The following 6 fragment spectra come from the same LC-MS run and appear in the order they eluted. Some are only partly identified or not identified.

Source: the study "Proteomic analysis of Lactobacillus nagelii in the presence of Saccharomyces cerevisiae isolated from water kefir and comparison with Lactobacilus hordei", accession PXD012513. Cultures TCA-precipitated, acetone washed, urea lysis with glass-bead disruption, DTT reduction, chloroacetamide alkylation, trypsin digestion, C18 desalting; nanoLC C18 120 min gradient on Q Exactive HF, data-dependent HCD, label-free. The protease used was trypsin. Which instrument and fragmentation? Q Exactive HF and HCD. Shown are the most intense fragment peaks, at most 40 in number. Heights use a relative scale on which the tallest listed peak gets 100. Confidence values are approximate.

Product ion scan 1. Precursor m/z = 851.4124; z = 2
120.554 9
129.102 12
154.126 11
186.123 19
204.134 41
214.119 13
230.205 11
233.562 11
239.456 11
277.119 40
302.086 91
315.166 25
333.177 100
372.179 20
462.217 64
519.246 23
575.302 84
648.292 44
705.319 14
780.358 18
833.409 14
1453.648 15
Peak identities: 204.134: y(2), 519.246: y(5), 648.292: y(6), 129.102: y(1)-H2O, 186.123: y(2)-H2O, 705.319: b(12)-NH3++
Leading candidate: KIGIEEM(+15.99)HVEEDAGK at M+1
Posterior probability: 60%
Alternative assignments: nothing close

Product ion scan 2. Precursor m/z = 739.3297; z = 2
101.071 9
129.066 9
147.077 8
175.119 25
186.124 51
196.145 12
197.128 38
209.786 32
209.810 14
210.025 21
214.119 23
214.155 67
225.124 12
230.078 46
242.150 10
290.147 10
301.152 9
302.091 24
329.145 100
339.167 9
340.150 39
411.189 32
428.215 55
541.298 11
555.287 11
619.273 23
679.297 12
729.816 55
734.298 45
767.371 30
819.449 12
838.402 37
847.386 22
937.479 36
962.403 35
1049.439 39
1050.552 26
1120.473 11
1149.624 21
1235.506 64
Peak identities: 175.119: y(1), 290.147: y(2), 619.273: y(5), 734.298: y(6), 847.386: y(7), 962.403: y(8), 1049.439: y(9), 1120.473: y(10), 1235.506: y(11), 242.150: b(2), 428.215: b(4), 225.124: b(2)-NH3, 339.167: b(3)-H2O, 340.150: b(3)-NH3, 411.189: b(4)-NH3, 101.071: a(1), 214.155: a(2), 729.816: prec-H2O++
Leading candidate: QIDASDIDEAEDR at M+1
Posterior probability: 75%
Alternative assignments: QIDASDLDEAEDR at M+1 (25%)
Leucine and isoleucine cannot be told apart here.

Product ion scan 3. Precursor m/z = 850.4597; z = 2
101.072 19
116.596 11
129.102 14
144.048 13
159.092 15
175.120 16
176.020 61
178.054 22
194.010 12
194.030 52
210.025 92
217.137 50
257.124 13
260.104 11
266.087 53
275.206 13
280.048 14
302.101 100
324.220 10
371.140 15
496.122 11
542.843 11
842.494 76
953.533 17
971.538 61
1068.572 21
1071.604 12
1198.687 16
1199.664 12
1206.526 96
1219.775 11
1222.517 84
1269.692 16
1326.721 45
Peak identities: 275.206: y(2), 842.494: y(7), 971.538: y(8), 1269.692: y(11), 1326.721: y(12), 129.102: y(1)-H2O, 953.533: y(8)-H2O, 217.137: a(2), 257.124: int. QGA, 101.072: imm. Q
Leading candidate: IMQGAQVEPEIDLKK at M+1
Posterior probability: 90%
Alternative assignments: nothing close
Chemical formula: C74H127N19O24S
Theoretical neutral mass: 1697.9022 Da
Backbone bonds with an ion: 5 of 14
From protein: Negative regulator of flagellin synthesis (BSQ49_10855, A0A3Q8CKW5)
Residues whose order the peaks leave open: I1-Q3, A5-V7, P9-L13

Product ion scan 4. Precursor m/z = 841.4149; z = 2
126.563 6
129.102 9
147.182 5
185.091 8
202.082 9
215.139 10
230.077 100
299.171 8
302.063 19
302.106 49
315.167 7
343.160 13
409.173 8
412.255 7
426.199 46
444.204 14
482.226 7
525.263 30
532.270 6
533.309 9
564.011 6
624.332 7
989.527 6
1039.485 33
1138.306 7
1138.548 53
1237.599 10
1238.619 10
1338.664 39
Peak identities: 533.309: y(4), 1039.485: y(8), 1138.548: y(9), 1237.599: y(10), 1338.664: y(11), 230.077: b(2), 343.160: b(3), 444.204: b(4), 129.102: y(1)-H2O, 426.199: b(4)-H2O, 525.263: b(5)-H2O, 624.332: b(6)-H2O, 202.082: a(2), 315.167: a(3), 215.139: int. IT
Leading candidate: DNITVVNNYDWLSK at M+1
Posterior probability: 90%
Alternative assignments: nothing close
Chemical formula: C75H113N19O25
Theoretical neutral mass: 1679.8155 Da
Backbone bonds with an ion: 6 of 13
Residues whose order the peaks leave open: D1-N2, N7-D10, W11-K14

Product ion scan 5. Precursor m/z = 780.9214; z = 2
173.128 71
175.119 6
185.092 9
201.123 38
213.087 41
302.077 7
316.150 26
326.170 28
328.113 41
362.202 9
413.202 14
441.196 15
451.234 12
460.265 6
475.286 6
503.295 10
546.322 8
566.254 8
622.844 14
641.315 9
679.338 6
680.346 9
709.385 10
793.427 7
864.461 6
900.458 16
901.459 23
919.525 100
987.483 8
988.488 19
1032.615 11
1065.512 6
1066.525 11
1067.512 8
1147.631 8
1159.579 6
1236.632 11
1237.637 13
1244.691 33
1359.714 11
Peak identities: 362.202: y(4), 475.286: y(5), 546.322: y(6), 709.385: y(7), 919.525: y(9), 460.265: y(9)++, 1032.615: y(10), 1147.631: y(11), 1244.691: y(12), 622.844: y(12)++, 1359.714: y(13), 201.123: b(2), 316.150: b(3), 413.202: b(4), 641.315: b(6), 173.128: a(2), 185.092: int. DP-CO, 213.087: int. DP, 326.170: int. IDP, 328.113: int. DPD, 441.196: int. IDPD
Leading candidate: SIDPDLPIYALAGSK at M+1
Posterior probability: 99%
Alternative assignments: nothing close
Chemical formula: C71H114N16O23
Theoretical neutral mass: 1558.8243 Da
Backbone bonds with an ion: 9 of 14
From protein: 5-oxoprolinase subunit A (pxpA, A0A3S6QLZ0)
Residues whose order the peaks leave open: S1-I2, P7-I8, A12-K15

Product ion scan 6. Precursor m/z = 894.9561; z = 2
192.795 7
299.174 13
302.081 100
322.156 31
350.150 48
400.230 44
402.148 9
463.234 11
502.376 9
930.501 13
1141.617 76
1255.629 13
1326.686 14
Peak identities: 400.230: y(4), 1141.617: y(11), 1326.686: y(13), 350.150: b(2), 463.234: b(3), 322.156: a(2), 299.174: int. IAN
Leading candidate: WYIANPDMSVVIPGAR
Posterior probability: 90%
Alternative assignments: nothing close
Chemical formula: C82H125N21O22S
Theoretical neutral mass: 1787.9029 Da
Backbone bonds with an ion: 4 of 15
From protein: Oxidoreductase (BSQ49_00865, A0A3Q8CJH6)
Residues whose order the peaks leave open: W1-Y2, A4-N5, P6-I12, P13-R16